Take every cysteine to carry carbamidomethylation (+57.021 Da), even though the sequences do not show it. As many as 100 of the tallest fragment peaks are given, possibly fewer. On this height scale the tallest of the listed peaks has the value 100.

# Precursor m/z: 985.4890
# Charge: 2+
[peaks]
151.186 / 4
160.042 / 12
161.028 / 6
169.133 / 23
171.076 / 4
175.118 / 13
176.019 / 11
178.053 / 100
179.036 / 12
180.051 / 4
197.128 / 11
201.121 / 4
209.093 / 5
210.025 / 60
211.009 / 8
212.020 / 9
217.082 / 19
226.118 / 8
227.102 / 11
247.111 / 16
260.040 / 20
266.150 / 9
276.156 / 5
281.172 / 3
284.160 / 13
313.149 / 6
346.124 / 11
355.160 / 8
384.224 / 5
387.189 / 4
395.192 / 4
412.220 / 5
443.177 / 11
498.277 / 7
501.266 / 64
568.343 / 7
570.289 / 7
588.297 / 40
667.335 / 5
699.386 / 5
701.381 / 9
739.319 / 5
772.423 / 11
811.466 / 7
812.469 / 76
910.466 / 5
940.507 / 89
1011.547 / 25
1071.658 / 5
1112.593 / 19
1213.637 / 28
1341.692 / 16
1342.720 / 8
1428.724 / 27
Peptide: TDEPVSGATTAPAALSPQEK
Posterior probability: 99%
Elemental formula: C83H136N22O33
Calculated monoisotopic mass: 1968.9640 Da
Share of listed intensity explained: 54%
Protein: Tensin-1 (Tns1, E9Q0S6)
Residues: 589-608
Measured neutral mass: 1968.963 Da
Residues the ladder does not order: T1-D2, G7-A8, P12-A13, P17-Q18, E19-K20
Matched peaks: y9 940.51; y4 501.27; y5 588.30; y12 1213.64; y15 1428.72; y10 1011.55; int PV-CO 169.13; b2 217.08; y11 1112.59; y14 1341.69; int PVS 284.16; int EP 227.10; b3 346.12; int PV 197.13; y7 772.42; b4 443.18; y6 701.38; int PVS-H2O 266.15; int PQE 355.16; int PQ 226.12; y5-H2O 570.29; int SPQ 313.15; int EP-H2O 209.09; int PVSGA 412.22; y2 276.16; b8-H2O 739.32; y3-NH3 387.19; int LS 201.12

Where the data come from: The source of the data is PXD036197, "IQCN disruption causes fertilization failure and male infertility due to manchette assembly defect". Sample origin: Mus musculus. The enzyme used for digestion was trypsin. The spectra were recorded on Q Exactive HF. Charge deconvolution was applied to those fragments whose charge was readable.